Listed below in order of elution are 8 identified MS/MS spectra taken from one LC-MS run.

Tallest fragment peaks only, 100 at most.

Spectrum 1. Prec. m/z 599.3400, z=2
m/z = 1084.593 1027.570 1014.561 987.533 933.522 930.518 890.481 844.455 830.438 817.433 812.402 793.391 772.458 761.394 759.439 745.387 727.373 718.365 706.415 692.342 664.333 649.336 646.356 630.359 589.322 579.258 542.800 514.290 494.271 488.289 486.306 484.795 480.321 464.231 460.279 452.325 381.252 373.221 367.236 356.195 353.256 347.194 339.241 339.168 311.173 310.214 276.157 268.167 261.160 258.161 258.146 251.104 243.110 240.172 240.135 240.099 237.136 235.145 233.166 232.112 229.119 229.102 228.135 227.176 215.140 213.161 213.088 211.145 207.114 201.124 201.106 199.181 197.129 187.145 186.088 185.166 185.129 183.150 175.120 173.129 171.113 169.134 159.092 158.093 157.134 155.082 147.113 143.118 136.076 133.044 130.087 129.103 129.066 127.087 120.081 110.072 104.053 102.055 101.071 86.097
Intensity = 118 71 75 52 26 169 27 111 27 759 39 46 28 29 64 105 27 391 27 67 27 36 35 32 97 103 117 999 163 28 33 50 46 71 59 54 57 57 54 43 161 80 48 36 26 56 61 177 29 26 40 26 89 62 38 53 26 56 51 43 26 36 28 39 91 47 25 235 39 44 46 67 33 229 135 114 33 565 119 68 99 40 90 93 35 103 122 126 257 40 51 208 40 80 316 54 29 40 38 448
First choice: LGPIVEELAEK, 99%
Identified fragments: 86.10: imm L/I, 102.06: imm E, 127.09: int(GP-CO), 129.10: y1-H2O, 130.09: y1-NH3, 143.12: a2, 147.11: y1, 155.08: int(GP), 157.13: int(LA-CO), 171.11: b2, 183.15: int(PI-CO), 185.13: int(LA), 185.17: int(IV-CO), 201.12: int(VE-CO), 211.15: int(PI), 213.16: int(IV), 229.12: int(VE), 240.17: a3, 258.15: y2-H2O, 268.17: b3, 276.16: y2, 310.21: int(PIV), 347.19: y3, 353.26: a4, 367.24: int(GPIV), 381.25: b4, 452.33: a5, 460.28: y4, 480.32: b5, 514.29: y9(2+), 542.80: y10(2+), 589.32: y5, 718.37: y6, 817.43: y7, 930.52: y8, 1027.57: y9, 1084.59: y10

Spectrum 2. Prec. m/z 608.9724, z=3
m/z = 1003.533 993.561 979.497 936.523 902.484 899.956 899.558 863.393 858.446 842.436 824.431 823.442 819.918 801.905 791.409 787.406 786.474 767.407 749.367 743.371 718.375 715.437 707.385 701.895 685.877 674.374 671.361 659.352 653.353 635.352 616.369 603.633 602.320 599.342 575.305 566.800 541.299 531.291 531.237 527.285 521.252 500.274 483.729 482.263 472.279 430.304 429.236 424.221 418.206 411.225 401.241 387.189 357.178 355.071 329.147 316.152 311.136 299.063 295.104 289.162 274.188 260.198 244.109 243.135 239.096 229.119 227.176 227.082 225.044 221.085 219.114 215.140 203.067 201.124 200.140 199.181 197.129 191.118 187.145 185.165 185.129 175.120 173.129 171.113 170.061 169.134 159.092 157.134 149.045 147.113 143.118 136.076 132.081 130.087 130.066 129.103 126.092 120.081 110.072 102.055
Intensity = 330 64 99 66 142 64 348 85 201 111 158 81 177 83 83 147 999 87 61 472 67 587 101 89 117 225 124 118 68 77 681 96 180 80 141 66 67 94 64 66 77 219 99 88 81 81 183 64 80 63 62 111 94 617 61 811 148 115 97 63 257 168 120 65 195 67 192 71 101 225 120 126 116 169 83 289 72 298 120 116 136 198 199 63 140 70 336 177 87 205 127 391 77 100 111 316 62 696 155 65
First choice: WGFENVIHVPEQDVR, 99%
Identified fragments: 102.06: imm E, 110.07: imm H, 120.08: imm F, 159.09: imm W, 175.12: y1, 244.11: b2, 274.19: y2, 483.73: b8-NH3(2+), 653.35: y11(2+), 743.37: y6, 791.41: y13(2+), 819.92: y14(2+), 824.43: y7-H2O, 842.44: y7, 979.50: y8

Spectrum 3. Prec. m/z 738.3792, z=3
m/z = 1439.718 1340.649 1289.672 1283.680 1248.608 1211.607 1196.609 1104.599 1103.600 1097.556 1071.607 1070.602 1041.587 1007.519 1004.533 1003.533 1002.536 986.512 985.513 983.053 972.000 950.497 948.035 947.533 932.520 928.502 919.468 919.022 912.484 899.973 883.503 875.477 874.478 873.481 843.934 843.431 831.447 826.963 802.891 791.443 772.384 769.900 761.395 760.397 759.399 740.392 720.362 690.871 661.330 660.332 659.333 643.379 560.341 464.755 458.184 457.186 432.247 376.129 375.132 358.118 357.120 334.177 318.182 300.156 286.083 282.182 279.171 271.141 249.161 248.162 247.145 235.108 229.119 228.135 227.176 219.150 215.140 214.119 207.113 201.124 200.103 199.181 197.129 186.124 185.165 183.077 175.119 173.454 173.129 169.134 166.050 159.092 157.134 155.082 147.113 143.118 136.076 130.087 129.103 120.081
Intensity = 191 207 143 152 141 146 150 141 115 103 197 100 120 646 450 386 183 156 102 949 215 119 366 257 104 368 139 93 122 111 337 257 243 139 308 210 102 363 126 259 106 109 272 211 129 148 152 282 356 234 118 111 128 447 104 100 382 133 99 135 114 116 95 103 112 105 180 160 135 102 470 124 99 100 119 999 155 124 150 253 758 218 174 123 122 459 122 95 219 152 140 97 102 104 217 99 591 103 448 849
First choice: AQAGSIFVVENFNFEKPSTK, 99%
Identified fragments: 120.08: imm F, 129.10: y1-H2O, 130.09: y1-NH3, 147.11: y1, 183.08: b2-NH3, 200.10: b2, 248.16: y2, 271.14: b3, 432.25: y4, 560.34: y5, 720.36: y12(2+), 769.90: y13(2+), 843.43: y14(2+), 843.93: y14(2+) iso1, 873.48: b9, 899.97: y15(2+), 950.50: y8, 972.00: y17(2+), 1002.54: b10, 1007.52: y18(2+), 1097.56: y9, 1211.61: y10, 1340.65: y11, 1439.72: y12

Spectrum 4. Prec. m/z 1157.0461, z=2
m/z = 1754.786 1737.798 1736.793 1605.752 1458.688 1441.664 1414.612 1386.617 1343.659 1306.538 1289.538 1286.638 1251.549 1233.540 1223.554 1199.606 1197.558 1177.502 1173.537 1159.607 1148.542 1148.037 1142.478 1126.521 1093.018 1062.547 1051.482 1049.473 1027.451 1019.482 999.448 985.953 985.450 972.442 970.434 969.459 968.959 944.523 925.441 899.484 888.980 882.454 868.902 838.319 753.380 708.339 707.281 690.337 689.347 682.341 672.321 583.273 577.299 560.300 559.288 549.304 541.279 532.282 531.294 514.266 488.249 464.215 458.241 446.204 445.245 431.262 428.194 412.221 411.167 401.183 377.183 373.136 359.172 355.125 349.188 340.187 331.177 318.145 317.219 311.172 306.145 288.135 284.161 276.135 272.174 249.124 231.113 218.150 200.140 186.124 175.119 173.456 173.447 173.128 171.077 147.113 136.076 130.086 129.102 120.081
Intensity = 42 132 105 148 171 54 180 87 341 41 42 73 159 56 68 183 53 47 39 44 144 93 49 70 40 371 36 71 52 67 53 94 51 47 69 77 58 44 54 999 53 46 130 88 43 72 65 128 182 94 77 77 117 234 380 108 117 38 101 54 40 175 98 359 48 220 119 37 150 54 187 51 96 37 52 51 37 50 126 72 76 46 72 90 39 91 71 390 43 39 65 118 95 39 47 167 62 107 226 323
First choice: AGFTSIMFDGSHYPIEENVAK, 99%
Identified fragments: 120.08: imm F, 129.10: y1-H2O, 130.09: y1-NH3, 136.08: imm Y, 147.11: y1, 200.14: y2-H2O, 218.15: y2, 231.11: int(FT-H2O), 249.12: int(FT), 276.14: b3, 288.14: int(GFT-H2O), 306.15: int(GFT), 317.22: y3, 340.19: int(PIE), 349.19: a4, 355.13: int(EEN-H2O), 359.17: b4-H2O, 373.14: int(EEN), 377.18: b4, 431.26: y4, 446.20: b5-H2O, 464.22: b5, 549.30: a6, 559.29: b6-H2O, 560.30: y5, 577.30: b6, 583.27: int(PIEEN), 682.34: int(PIEENV), 689.35: y6, 708.34: b7, 868.90: y15(2+), 882.45: y8-NH3, 899.48: y8, 925.44: y16(2+), 968.96: y17(2+), 969.46: y17(2+) iso1, 970.43: b9, 1019.48: y18(2+), 1027.45: b10, 1062.55: y9, 1093.02: y19(2+), 1148.04: p-H2O(2+), 1148.54: p-NH3(2+), 1199.61: y10, 1223.55: a12, 1233.54: b12-H2O, 1251.55: b12, 1286.64: y11, 1343.66: y12, 1386.62: a13, 1414.61: b13, 1441.66: y13-NH3, 1458.69: y13, 1605.75: y14, 1736.79: y15, 1737.80: y15 iso1

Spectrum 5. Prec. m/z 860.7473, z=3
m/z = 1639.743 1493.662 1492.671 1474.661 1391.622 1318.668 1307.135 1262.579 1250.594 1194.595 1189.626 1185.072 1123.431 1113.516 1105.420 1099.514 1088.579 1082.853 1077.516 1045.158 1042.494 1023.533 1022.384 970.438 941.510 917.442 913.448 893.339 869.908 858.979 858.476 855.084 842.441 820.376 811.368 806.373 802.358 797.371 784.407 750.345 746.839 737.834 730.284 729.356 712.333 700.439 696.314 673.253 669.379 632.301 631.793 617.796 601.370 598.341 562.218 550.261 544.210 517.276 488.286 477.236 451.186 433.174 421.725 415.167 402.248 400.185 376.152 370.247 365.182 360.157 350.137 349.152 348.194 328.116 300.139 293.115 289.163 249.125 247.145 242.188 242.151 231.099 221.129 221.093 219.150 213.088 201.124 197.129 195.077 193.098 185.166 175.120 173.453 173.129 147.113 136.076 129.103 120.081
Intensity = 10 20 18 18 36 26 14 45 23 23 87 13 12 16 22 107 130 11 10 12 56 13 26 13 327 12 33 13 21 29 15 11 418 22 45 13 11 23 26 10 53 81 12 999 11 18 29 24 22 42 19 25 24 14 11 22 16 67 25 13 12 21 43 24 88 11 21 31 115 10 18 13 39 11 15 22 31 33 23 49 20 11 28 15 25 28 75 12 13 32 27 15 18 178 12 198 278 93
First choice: GALKPMADEEGYETFVIPDDIGGR, 99%
Identified fragments: 120.08: imm F, 136.08: imm Y, 175.12: y1, 193.10: int(GY-CO), 213.09: int(PD), 219.15: int(FV-CO), 221.09: int(GY), 221.13: int(TF-CO), 231.10: int(ET), 242.15: b3, 242.19: int(LK), 247.15: int(FV), 249.13: int(TF), 289.16: y3, 293.12: int(YE), 300.14: int(PMA), 328.12: int(PDD), 348.19: int(TFV), 350.14: int(EGY), 365.18: y7(2+), 370.25: b4, 402.25: y4, 415.17: int(PMAD), 421.73: y8(2+), 451.19: int(GYET), 477.24: int(ETFV), 517.28: y5, 544.21: int(PMADE), 550.26: b11(2+), 598.34: b6, 631.79: b12(2+), 632.30: y6, 669.38: b7, 673.25: int(PMADEE), 696.31: b13(2+), 712.33: y7-NH3, 729.36: y7, 737.83: b14-H2O(2+), 746.84: b14(2+), 784.41: b8, 811.37: b15-H2O(2+), 820.38: b15(2+), 842.44: y8, 855.08: p-NH3(3+), 869.91: b16(2+), 913.45: b9, 917.44: b17-H2O(2+), 941.51: y9, 1042.49: b10, 1088.58: y10, 1099.51: b11, 1189.63: y11, 1262.58: b12, 1318.67: y12, 1391.62: b13, 1474.66: b14-H2O, 1492.67: b14, 1493.66: b14 iso1, 1639.74: b15

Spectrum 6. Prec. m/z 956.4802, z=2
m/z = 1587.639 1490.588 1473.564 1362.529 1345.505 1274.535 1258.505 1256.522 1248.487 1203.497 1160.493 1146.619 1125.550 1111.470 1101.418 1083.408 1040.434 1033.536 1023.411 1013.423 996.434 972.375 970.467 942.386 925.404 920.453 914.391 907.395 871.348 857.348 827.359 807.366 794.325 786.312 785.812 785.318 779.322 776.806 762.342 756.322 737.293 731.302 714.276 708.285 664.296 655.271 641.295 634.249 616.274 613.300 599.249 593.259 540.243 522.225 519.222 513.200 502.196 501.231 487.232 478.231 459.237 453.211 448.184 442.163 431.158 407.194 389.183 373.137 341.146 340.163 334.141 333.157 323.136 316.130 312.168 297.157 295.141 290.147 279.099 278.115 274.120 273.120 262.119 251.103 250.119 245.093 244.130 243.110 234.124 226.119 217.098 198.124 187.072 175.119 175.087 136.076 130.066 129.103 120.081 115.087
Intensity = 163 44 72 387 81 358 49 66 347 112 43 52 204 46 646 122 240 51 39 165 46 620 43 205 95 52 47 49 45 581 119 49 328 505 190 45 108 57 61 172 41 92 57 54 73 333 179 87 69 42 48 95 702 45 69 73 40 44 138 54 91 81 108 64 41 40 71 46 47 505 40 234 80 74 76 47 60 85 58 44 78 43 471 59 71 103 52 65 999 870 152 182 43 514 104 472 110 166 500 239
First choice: YNPEYVIILSGDQIC[Carbamidomethyl]K, 90%
Identified fragments: 129.10: y1-H2O, 136.08: imm Y, 250.12: a2, 278.12: b2, 807.37: y7, 920.45: y8, 1033.54: y9, 1146.62: y10

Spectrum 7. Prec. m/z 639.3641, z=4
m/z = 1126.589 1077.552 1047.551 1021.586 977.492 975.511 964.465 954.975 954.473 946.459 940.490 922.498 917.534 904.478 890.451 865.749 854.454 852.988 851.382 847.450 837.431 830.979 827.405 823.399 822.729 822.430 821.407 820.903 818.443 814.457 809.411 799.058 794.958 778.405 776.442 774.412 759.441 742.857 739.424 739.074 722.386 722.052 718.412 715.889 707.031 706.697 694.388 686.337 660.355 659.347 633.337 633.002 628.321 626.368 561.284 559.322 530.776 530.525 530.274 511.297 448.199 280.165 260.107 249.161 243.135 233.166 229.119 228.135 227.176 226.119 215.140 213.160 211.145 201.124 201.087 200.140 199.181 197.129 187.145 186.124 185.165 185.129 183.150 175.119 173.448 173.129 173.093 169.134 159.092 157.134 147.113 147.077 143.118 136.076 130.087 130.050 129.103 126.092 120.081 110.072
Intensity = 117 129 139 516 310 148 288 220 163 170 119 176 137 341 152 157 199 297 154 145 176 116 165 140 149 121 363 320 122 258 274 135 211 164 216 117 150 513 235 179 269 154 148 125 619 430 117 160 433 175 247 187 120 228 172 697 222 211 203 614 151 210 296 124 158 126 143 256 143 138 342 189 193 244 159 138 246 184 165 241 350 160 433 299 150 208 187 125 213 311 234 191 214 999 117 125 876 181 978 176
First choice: INLNRPIKEVLADLDKYPVSTR, 90%
Identified fragments: 136.08: imm Y, 175.12: y1, 200.14: a2, 228.14: b2, 280.17: y5(2+), 559.32: y5, 722.39: y6, 776.44: y20(3+), 814.46: y21(3+), 852.99: b15(2+)
Looks chimeric with: DLHNFTVLAGEESIITR (3+), giving 229.12: b2, 718.41: y6, 827.41: b7, 847.45: y7, 904.48: y8, 940.49: b8, 975.51: y9

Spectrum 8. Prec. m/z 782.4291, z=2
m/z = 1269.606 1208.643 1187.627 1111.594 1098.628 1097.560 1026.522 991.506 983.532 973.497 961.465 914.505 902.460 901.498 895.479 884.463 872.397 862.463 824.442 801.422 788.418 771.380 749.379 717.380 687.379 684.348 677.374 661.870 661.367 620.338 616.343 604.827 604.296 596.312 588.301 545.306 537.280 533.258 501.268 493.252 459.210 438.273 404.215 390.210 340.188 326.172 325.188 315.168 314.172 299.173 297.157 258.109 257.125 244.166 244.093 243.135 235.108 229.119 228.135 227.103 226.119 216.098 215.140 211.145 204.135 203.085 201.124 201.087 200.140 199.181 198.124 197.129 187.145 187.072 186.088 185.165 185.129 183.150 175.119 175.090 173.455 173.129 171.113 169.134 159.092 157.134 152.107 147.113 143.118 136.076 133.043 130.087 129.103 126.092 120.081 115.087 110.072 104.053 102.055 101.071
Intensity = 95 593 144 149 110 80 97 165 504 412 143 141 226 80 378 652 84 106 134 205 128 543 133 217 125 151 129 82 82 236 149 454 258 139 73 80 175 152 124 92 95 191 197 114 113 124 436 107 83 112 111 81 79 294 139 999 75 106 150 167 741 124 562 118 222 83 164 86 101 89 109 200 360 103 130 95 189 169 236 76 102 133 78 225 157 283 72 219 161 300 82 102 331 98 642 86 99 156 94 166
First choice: IELPQVLSFFGGTR, 99%
Identified fragments: 101.07: imm Q, 102.06: imm E, 120.08: imm F, 175.12: y1, 215.14: a2, 216.10: int(GGT), 243.14: b2, 325.19: int(PQV), 340.19: int(ELP), 390.21: y4, 438.27: int(LPQV), 537.28: y5, 596.31: y11-NH3(2+), 604.83: y11(2+), 661.37: y12(2+), 661.87: y12(2+) iso1, 684.35: y6, 717.38: y13-NH3(2+), 771.38: y7, 884.46: y8, 983.53: y9, 1111.59: y10, 1208.64: y11

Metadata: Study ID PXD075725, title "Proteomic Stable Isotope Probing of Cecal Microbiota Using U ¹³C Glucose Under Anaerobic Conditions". Proteins were cut into peptides with trypsin. For these measurements the instrument was Orbitrap Fusion Lumos and fragmentation was done by HCD.